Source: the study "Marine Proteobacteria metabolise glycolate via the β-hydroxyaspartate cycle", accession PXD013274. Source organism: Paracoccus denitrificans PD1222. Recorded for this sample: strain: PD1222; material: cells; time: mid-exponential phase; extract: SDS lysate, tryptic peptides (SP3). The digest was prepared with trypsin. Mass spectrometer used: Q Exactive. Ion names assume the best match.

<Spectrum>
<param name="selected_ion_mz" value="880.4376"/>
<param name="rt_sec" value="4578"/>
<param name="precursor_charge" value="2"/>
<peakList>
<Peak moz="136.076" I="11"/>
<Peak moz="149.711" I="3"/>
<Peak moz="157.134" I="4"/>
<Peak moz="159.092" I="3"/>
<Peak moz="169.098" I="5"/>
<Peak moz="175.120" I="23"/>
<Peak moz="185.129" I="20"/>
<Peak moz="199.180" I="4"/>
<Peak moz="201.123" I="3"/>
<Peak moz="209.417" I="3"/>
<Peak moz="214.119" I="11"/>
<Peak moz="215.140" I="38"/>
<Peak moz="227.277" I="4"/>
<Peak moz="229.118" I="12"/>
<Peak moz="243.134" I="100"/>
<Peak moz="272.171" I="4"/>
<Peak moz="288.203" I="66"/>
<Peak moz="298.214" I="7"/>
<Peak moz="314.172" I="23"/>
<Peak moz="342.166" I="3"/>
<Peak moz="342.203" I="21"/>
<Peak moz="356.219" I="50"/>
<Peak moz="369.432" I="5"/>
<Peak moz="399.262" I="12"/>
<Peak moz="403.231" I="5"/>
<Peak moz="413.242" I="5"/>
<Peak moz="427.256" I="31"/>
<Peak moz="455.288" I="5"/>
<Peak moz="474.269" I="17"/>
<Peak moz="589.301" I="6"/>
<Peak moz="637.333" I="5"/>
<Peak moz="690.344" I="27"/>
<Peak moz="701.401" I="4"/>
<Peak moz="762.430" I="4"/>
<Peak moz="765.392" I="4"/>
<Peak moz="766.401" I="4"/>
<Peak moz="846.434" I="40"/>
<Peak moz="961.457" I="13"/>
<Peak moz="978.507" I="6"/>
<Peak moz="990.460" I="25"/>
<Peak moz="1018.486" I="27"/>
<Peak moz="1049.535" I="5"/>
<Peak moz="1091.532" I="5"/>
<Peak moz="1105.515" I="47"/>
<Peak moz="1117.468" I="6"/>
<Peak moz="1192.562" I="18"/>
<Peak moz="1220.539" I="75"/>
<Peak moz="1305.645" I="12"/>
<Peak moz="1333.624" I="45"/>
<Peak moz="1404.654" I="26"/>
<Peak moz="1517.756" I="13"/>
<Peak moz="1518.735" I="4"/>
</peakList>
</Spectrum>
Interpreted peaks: 175.120 (y(1) +R), 288.203 (y(2) +L), 403.231 (y(3) +D), 474.269 (y(4) +A), 589.301 (y(5) +D), 690.344 (y(6) +T), 846.434 (y(8) +GV), 961.457 (y(9) +D), 1018.486 (y(10) +G), 1105.515 (y(11) +S), 1220.539 (y(12) +D), 1333.624 (y(13) +L), 1404.654 (y(14) +A), 1517.756 (y(15) +L), 243.134 (b(2) +IE), 356.219 (b(3) +L), 427.256 (b(4) +A), 215.140 (a(2)), 399.262 (a(4)), 157.134 (int. LA-CO), 185.129 (int. LA), 201.123 (int. VT), 229.118 (int. LD), 298.214 (int. LAL), 314.172 (int. ELA), 413.242 (int. LALD)
Hits:
- IELALDSGDGVTDADLR - very strong, 99%
Modifications: none; Formula: C73H122N20O30; Monoisotopic mass: 1758.8636 Da; Precursor mass error: -1.7 ppm; Cleavages seen: 14 of 16; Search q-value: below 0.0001; From protein: Xylose isomerase domain protein TIM barrel (Pden_0229, A1AYJ9); Residues: 87-103; Measured neutral mass: 1758.861 Da; Stretches of unproven order: I1-E2, G10-V11
Looks chimeric with: VNYEAEKETGM[+15.9949]DGFANVQAYLDR (3+, m/z 879.40): 214.119 (b(2)), 637.333 (y(5)), 765.392 (y(6)), 978.507 (y(8)), 1049.535 (y(9))